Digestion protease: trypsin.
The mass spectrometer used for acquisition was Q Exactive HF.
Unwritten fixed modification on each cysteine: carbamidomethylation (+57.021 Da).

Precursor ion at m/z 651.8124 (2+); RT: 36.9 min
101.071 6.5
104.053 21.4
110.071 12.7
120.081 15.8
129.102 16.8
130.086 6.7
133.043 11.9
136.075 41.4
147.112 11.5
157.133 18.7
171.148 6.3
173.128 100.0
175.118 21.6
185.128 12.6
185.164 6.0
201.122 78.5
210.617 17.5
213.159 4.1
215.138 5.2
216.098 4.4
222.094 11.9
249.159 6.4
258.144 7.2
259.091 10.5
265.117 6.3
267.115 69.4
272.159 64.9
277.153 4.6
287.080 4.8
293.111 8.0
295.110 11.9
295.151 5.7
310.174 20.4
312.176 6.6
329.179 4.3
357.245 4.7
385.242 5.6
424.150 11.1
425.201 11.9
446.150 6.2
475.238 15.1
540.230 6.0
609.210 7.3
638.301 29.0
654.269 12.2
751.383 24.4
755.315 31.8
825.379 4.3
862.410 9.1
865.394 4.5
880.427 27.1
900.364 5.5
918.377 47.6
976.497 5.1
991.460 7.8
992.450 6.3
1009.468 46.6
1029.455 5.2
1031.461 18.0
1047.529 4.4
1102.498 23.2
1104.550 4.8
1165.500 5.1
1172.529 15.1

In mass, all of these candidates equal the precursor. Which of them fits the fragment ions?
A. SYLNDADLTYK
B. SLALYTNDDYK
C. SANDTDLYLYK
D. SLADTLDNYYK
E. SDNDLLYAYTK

Candidate B, SLALYTNDDYK. b and y ions with a match: 2 for A, 12 for B, 2 for C, 6 for D and 1 for E.

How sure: confident, 99%
Peak labels:
147.112 y(1) +K
310.174 y(2) +Y
425.201 y(3) +D
540.230 y(4) +D
654.269 y(5) +N
755.315 y(6) +T
918.377 y(7) +Y
1031.461 y(8) +L
1102.498 y(9) +A
201.122 b(2) +SL
272.159 b(3) +A
385.242 b(4) +L
129.102 y(1)-H2O
130.086 y(1)-NH3
900.364 y(7)-H2O
173.128 a(2)
357.245 a(4)
157.133 internal LA-CO
185.128 internal LA
216.098 internal TN
249.159 internal LY-CO
265.117 internal YT
277.153 internal LY
446.150 internal TNDD
136.075 imm(Y)